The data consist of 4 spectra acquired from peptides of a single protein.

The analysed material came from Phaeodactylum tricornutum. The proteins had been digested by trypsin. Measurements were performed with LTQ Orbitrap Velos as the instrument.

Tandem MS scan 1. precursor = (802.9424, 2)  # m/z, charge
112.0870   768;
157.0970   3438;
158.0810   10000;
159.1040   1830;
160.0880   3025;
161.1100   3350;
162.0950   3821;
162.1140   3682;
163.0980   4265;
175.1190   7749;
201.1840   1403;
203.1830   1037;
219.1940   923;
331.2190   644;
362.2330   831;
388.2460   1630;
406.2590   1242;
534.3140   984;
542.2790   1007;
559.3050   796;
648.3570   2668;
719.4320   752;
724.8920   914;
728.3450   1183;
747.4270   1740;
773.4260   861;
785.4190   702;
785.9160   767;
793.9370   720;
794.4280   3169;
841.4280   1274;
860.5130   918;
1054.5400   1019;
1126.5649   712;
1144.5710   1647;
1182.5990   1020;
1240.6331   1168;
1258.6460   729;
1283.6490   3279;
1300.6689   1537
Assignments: y1 +R at 175.12 | y2 +R at 331.22 | y4 +NN at 559.31 | b1 +(itraq8)-T at 406.26 | b2 +Q at 534.31 | b3 +N at 648.36 | b4 +V at 747.43 | b5 +L at 860.51 | y4-NH3 at 542.28 | y6-NH3 at 728.35 | y7-NH3 at 841.43 | y9-NH3 at 1054.54 | y10-NH3 at 1182.60 | a4 at 719.43 | precursor-H2O²⁺ at 793.94 | precursor-NH3²⁺ at 794.43 | immonium R-NH3 at 112.09
Peptide call: (itraq8)-TQNVLGENNRR
Confidence: 99%

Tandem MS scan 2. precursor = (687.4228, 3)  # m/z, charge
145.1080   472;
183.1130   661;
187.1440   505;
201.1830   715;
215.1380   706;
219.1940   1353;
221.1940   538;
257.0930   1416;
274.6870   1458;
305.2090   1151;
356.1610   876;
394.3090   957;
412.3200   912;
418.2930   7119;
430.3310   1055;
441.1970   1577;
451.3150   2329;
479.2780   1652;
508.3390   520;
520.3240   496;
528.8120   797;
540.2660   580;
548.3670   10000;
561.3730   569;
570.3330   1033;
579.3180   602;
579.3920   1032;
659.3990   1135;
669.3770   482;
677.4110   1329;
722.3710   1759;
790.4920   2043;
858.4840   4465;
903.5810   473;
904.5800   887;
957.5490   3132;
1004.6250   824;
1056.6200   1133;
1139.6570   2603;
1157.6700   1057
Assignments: y1 +K(itraq8) at 451.32 | y2 +P at 548.37 | y2²⁺ at 274.69 | y3 +E at 677.41 | y4 +L at 790.49 | y5 +I at 903.58 | y6 +T at 1004.63 | y9²⁺ +DVV at 659.40 | b1 +(itraq8)-I at 418.29 | b5 at 858.48 | b6 +V at 957.55 | b7 +V at 1056.62 | b8 +T at 1157.67 | b8-H2O at 1139.66 | TI-CO internal at 187.14 | TI internal at 215.14 | PLDD internal at 441.20 | PLDDV internal at 540.27 | whole tag at 305.21
Peptide call: (itraq8)-IPLDDVVTILEPK(itraq8)
Confidence: 99%

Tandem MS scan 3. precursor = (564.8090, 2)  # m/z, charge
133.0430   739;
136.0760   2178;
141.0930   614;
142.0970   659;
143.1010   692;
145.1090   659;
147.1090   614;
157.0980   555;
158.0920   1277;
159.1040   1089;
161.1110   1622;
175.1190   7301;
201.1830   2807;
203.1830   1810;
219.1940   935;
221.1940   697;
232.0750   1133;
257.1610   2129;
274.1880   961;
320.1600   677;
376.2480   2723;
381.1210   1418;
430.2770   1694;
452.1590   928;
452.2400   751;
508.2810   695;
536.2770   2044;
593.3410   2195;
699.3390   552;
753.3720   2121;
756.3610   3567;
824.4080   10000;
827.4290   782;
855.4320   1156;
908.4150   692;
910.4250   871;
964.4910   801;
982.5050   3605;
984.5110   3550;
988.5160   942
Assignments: y1 +R at 175.12 | y2 +V at 274.19 | y4 +GV at 430.28 | y5 +Y at 593.34 | y6 +C(cam) at 753.37 | b1 +(itraq8)-A at 376.25 | b2 +C(cam) at 536.28 | b3 +Y at 699.34 | b4 +G at 756.36 | b5 +V at 855.43 | y1-NH3 at 158.09 | y2-NH3 at 257.16 | a2 at 508.28 | GV internal at 157.10 | YGV internal at 320.16 | C(cam)YG internal at 381.12 | immonium C(cam) at 133.04 | immonium Y at 136.08
Peptide call: (itraq8)-AC(cam)YGVVR
Confidence: 99%

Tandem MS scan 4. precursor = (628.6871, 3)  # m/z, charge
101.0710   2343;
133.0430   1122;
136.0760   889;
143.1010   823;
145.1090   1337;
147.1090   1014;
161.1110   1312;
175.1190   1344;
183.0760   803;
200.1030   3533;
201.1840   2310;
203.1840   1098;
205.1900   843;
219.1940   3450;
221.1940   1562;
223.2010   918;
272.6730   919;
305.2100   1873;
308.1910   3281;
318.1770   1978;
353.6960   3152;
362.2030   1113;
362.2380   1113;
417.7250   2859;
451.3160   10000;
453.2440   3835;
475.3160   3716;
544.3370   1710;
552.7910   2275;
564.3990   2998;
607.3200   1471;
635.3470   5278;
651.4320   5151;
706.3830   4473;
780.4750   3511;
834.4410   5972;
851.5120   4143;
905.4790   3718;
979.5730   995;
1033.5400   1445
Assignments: y1 +K(itraq8) at 451.32 | y2 +L at 564.40 | y3 +S at 651.43 | y4 +E at 780.48 | y5 +A at 851.51 | y6 +Q at 979.57 | b2 +(itraq8)-GL at 475.32 | b3 +C(cam) at 635.35 | b4 +A at 706.38 | b5 +Q at 834.44 | b6 +A at 905.48 | b7 +Q at 1033.54 | AQ internal at 200.10 | immonium Q at 101.07 | immonium C(cam) at 133.04 | whole tag at 305.21
Peptide call: (itraq8)-GLC(cam)AQAQAESLK(itraq8)
Confidence: 99%

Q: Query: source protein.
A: 40S ribosomal protein S3 (PTTT1_LOCUS48899, A0A8J9X6S6).

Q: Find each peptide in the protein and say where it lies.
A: TQNVLGENNRR (51-61), GLCAQAQAESLK (91-102), ACYGVVR (114-120), IPLDDVVTILEPK (198-210).

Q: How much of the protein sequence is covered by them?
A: 43 out of 213 residues (20%).